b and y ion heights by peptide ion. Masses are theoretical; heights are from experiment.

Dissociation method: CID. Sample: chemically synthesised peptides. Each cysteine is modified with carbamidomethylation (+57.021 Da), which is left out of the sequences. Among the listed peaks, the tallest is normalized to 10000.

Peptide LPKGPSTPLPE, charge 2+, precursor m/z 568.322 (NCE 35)
  [211.144, 100] = b2
  [245.113, 5801] = y2
  [247.160, 100] = b5^2
  [339.239, 300] = b3
  [358.197, 100] = y3
  [396.261, 100] = b4
  [446.269, 100] = b9^2
  [455.250, 900] = y4
  [493.313, 300] = b5
  [494.795, 500] = b10^2
  [511.779, 1801] = y10^2
  [556.298, 300] = y5
  [580.345, 100] = b6
  [681.393, 1500] = b7
  [740.383, 200] = y7
  [778.446, 400] = b8
  [797.404, 700] = y8
  [891.530, 10000] = b9
  [925.499, 300] = y9

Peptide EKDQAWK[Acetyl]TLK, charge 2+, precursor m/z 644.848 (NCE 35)
  [258.145, 600] = b2
  [260.197, 700] = y2
  [359.218, 100] = y5^2
  [361.245, 3000] = y3
  [373.172, 1100] = b3
  [458.766, 200] = y7^2
  [464.730, 400] = b7^2
  [501.230, 600] = b4
  [515.254, 200] = b8^2
  [516.280, 700] = y8^2
  [531.350, 5400] = y4
  [571.796, 500] = b9^2
  [572.267, 800] = b5
  [580.327, 4600] = y9^2
  [717.429, 8398] = y5
  [758.347, 700] = b6
  [788.466, 6001] = y6
  [916.525, 4500] = y7
  [928.452, 1000] = b7
  [1029.500, 600] = b8
  [1031.552, 10000] = y8
  [1142.584, 1600] = b9
  [1159.647, 300] = y9

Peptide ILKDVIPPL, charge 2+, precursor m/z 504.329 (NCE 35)
  [227.175, 500] = b2
  [229.155, 1000] = y2
  [326.207, 10000] = y3
  [439.292, 500] = y4
  [569.366, 300] = b5
  [682.450, 9302] = b6
  [779.503, 500] = b7
  [781.482, 1700] = y7
  [894.566, 200] = y8

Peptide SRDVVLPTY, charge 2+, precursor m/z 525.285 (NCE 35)
  [182.081, 300] = y1
  [283.129, 100] = y2
  [380.182, 7500] = y3
  [384.224, 400] = b7^2
  [434.748, 800] = b8^2
  [458.236, 200] = b4
  [493.266, 1600] = y4
  [557.304, 1899] = b5
  [670.388, 10000] = b6
  [868.489, 900] = b8

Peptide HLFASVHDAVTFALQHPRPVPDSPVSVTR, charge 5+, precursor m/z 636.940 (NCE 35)
  [199.613, 222] = b3^2
  [235.132, 111] = b4^2
  [251.150, 2222] = b2
  [276.167, 555] = y2
  [326.831, 111] = b9^3
  [328.182, 333] = b6^2
  [329.698, 3445] = y6^2
  [359.854, 222] = b10^3
  [373.214, 1111] = y7^2
  [375.235, 1222] = y3
  [393.537, 222] = b11^3
  [396.711, 1333] = b7^2
  [398.219, 1000] = b3
  [430.727, 111] = y8^2
  [437.246, 111] = y12^3
  [454.225, 3110] = b8^2
  [462.267, 8335] = y4
  [466.238, 333] = b13^3
  [469.256, 555] = b4
  [479.254, 1222] = y9^2
  [489.743, 2888] = b9^2
  [503.933, 444] = b14^3
  [515.283, 1333] = y14^3
  [539.277, 2000] = b10^2
  [546.619, 667] = b15^3
  [556.288, 667] = b5
  [557.969, 555] = y15^3
  [561.336, 7222] = y5
  [577.314, 333] = y11^2
  [589.801, 1555] = b11^2
  [592.306, 3999] = b16^3
  [595.664, 1444] = y16^3
  [619.343, 3999] = y17^3
  [624.657, 3667] = b17^3
  [655.356, 3333] = b6
  [658.388, 4111] = y6
  [663.336, 1222] = b12^2
  [668.366, 1666] = y18^3
  [676.690, 1333] = b18^3
  [698.854, 5889] = b13^2
  [702.048, 3999] = y19^3
  [703.891, 10000] = y13^2
  [709.041, 333] = b19^3
  [735.071, 3110] = y20^3
  [742.064, 4778] = b20^3
  [745.420, 4221] = y7
  [755.396, 1000] = b14^2
  [758.750, 3333] = y21^3
  [772.421, 5444] = y14^2
  [774.415, 1222] = b21^3
  [792.415, 1444] = b7
  [797.092, 7446] = y22^3
  [812.757, 6113] = b22^3
  [819.425, 2000] = b15^2
  [836.450, 8110] = y15^2
  [841.768, 9331] = b23^3
  [842.779, 5444] = y23^3
  [860.447, 778] = y8
  [874.119, 778] = b24^3
  [875.801, 667] = y24^3
  [887.955, 889] = b16^2
  [892.992, 889] = y16^2
  [904.812, 667] = y25^3
  [907.442, 1000] = b8
  [928.510, 1444] = y17^2
  [936.152, 444] = b26^3
  [936.481, 222] = b17^2
  [957.500, 555] = y9
  [969.175, 111] = b27^3
  [977.514, 111] = y27^3
  [978.479, 222] = b9
  [1002.045, 222] = y18^2
  [1002.858, 444] = b28^3
  [1014.532, 222] = b18^2
  [1015.209, 222] = y28^3
  [1052.568, 555] = y19^2
  [1056.568, 222] = y10
  [1077.548, 222] = b10
  [1102.103, 111] = y20^2
  [1112.592, 222] = b20^2
  [1137.621, 444] = y21^2
  [1396.701, 222] = b13

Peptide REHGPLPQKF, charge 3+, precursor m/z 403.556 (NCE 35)
  [166.086, 1801] = y1
  [211.624, 500] = y3^2
  [212.109, 1200] = b3^2
  [240.619, 2300] = b4^2
  [260.150, 1700] = y4^2
  [286.151, 500] = b2
  [289.146, 4099] = b5^2
  [294.181, 1300] = y2
  [316.692, 200] = y5^2
  [345.688, 8799] = b6^2
  [365.218, 2000] = y6^2
  [393.729, 3000] = y7^2
  [422.240, 200] = y3
  [423.210, 4399] = b3
  [458.243, 4099] = b8^2
  [462.259, 100] = y8^2
  [480.231, 3601] = b4
  [519.293, 10000] = y4
  [522.291, 3301] = b9^2
  [632.377, 600] = y5
  [690.368, 3301] = b6
  [729.429, 600] = y6
  [786.451, 300] = y7
  [787.421, 100] = b7
  [915.480, 300] = b8
  [923.510, 200] = y8

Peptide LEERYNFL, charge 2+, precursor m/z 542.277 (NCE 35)
  [243.134, 1700] = b2
  [279.170, 2100] = y2
  [372.177, 300] = b3
  [393.213, 300] = y3
  [403.196, 900] = b6^2
  [476.730, 10000] = b7^2
  [485.735, 600] = y7^2
  [528.278, 800] = b4
  [556.277, 200] = y4
  [691.341, 1000] = b5
  [712.378, 700] = y5
  [805.384, 4299] = b6
  [841.420, 4600] = y6
  [952.452, 3401] = b7
  [970.463, 600] = y7

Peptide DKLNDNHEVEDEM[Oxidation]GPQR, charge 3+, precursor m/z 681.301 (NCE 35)
  [244.129, 600] = b2
  [303.178, 300] = y2
  [357.213, 800] = b3
  [367.169, 200] = y6^2
  [400.230, 900] = y3
  [419.196, 1100] = b7^2
  [457.252, 3401] = y4
  [471.256, 500] = b4
  [483.717, 5400] = b8^2
  [489.203, 200] = y8^2
  [533.252, 3999] = b9^2
  [538.737, 300] = y9^2
  [586.283, 3601] = b5
  [597.773, 2100] = b10^2
  [603.259, 300] = y10^2
  [604.287, 2200] = y5
  [655.286, 2700] = b11^2
  [671.788, 400] = y11^2
  [700.326, 200] = b6
  [719.808, 2900] = b12^2
  [728.810, 3301] = y12^2
  [733.330, 2500] = y6
  [786.323, 1300] = y13^2
  [793.325, 1899] = b13^2
  [821.836, 600] = b14^2
  [837.385, 1100] = b7
  [843.345, 5098] = y14^2
  [848.357, 3701] = y7
  [870.362, 100] = b15^2
  [899.887, 10000] = y15^2
  [934.392, 1899] = b16^2
  [966.428, 500] = b8
  [977.399, 4800] = y8
  [1065.496, 300] = b9
  [1076.468, 3301] = y9
  [1194.539, 300] = b10
  [1205.510, 700] = y10
  [1309.566, 100] = b11